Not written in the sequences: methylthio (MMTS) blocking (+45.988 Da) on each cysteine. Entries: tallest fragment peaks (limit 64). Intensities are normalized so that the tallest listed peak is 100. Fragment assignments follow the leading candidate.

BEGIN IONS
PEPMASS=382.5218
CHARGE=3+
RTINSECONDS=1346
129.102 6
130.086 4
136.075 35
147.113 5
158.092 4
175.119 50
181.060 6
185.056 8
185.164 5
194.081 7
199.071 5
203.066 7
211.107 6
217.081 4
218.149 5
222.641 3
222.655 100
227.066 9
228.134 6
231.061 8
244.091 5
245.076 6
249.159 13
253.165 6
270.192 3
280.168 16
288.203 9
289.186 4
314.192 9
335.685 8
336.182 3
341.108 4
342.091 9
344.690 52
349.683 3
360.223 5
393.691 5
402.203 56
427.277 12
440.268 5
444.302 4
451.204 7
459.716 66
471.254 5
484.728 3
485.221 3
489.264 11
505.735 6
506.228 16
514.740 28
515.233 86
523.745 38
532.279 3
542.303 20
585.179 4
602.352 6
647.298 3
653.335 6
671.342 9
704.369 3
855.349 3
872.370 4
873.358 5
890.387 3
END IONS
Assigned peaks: 175.119 -> y1 | 444.302 -> y3 | 222.655 -> y3^2 | 280.168 -> y4^2 | 344.690 -> y5^2 | 402.203 -> y6^2 | 459.716 -> y7^2 | 523.745 -> y8^2 | 228.134 -> b2 | 158.092 -> y1-NH3 | 314.192 -> y2-NH3 | 427.277 -> y3-NH3 | 542.303 -> y4-NH3 | 671.342 -> y5-NH3 | 335.685 -> y5-H2O^2 | 393.691 -> y6-NH3^2 | 451.204 -> y7-NH3^2 | 514.740 -> y8-H2O^2 | 515.233 -> y8-NH3^2 | 211.107 -> b2-NH3 | 203.066 -> internal-DD-CO | 217.081 -> internal-DE-CO | 227.066 -> internal-DE-H2O | 231.061 -> internal-DD | 244.091 -> internal-QD | 245.076 -> internal-DE | 270.192 -> internal-LR
Sequence: VQDDEDLRR
Posterior probability: 0.99
Mods: none | Molecular formula: C45H76N16O19 | Calculated monoisotopic mass: 1144.5473 Da | Error: -3.2 ppm | Matched intensity: 73% | Cleavages seen: 7 of 8 | Protein match: MI domain-containing protein (AXG93_960s1220, A0A176VG49) | Location: 801-809 | Species: Marchantia polymorpha | Measured neutral mass: 1144.544 Da

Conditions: In terms of species, the sample is from Marchantia polymorpha. Digest: trypsin. Precursors were fragmented using HCD; instrument: Orbitrap Exploris 480.